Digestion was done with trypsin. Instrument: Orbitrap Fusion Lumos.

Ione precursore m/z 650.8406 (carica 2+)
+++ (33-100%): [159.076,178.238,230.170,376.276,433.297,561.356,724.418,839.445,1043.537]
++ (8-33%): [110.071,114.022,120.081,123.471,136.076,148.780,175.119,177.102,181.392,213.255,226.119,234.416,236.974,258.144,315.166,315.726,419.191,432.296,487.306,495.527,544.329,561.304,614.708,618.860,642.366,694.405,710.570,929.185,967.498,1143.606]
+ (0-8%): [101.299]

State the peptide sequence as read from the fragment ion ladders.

The precursor appears at m/z 650.8406 with charge 2+; its neutral mass is 1299.667 Da.

From the C-terminus, the y series, with water plus one proton (19.018) as its origin:
y1 376.276: +357.258 = K(+229.16)
y2 433.297: +57.021 = G
y3 561.356: +128.059 = Q
y4 724.418: +163.062 = Y
y5 839.445: +115.027 = D
y7 1043.537: +204.092 = a gap that could be F + G
Delta (MH+ - last y): 257.14 = a gap that could be R + T

In the b series, reading runs from the N-terminus and begins at a proton (1.007):
b2 159.076: +158.069 = a gap that could be A + S, or G + T
b3 258.144: +99.068 = V
b4 315.166: +57.022 = G

From b 315.166, y 839.445 and the neutral mass: 147.07 = F

What the steps support is {158.069}VGFDYQGK[TMT6plex]; they leave the rest open.

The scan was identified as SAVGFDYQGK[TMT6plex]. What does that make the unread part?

Gap 158.069 -> SA (158.069)
Total: 1299.666 Da calculated, 1299.667 Da from the precursor.

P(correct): 0.99
Fragment ions: 376.276 [y1], 433.297 [y2], 561.356 [y3], 724.418 [y4], 839.445 [y5], 1043.537 [y7], 159.076 [b2], 258.144 [b3], 315.166 [b4], 544.329 [y3-NH3], 419.191 [int VGFD], 120.081 [immonium F], 136.076 [immonium Y], 230.170 [whole tag]